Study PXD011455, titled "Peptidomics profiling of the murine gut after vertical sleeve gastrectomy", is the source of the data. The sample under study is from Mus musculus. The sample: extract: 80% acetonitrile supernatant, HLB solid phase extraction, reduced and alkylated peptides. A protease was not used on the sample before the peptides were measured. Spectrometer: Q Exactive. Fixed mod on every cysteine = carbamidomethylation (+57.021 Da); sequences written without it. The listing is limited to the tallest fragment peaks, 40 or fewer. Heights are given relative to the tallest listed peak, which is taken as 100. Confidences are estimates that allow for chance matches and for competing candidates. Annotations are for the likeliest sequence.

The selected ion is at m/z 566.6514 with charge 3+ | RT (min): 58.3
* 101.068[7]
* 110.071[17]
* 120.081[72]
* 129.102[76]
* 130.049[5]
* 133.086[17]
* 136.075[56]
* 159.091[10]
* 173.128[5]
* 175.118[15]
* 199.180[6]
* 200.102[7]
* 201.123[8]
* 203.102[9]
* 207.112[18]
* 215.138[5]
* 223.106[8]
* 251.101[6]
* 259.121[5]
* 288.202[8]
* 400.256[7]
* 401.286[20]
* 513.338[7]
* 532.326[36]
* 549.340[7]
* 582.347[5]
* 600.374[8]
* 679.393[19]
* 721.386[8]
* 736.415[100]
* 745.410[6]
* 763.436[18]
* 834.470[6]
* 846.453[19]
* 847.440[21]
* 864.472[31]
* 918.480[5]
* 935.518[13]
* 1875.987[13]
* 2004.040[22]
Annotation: 120.081: imm F, 136.075: imm Y, 173.128: IS-CO internal, 175.118: y1+, 200.102: AQ internal, 201.123: IS internal, 223.106: SY-CO internal, 251.101: SY internal, 288.202: y2+, 400.256: b4+, 401.286: y3+, 513.338: b5+, 532.326: y4+, 600.374: b6+, 679.393: y5+, 736.415: y6+, 763.436: b7+, 834.470: b8+, 847.440: y7-NH3+, 864.472: y7+, 918.480: y8-NH3+, 935.518: y8+
Call: ASKIISYAQGFMLLR
Estimated confidence: 0.99
Chemical formula: C78H128N20O20S
Calculated mass: 1696.9334 Da
Share of listed intensity explained: 65%
Species: Mus musculus
Residues whose order the peaks leave open: A1-I4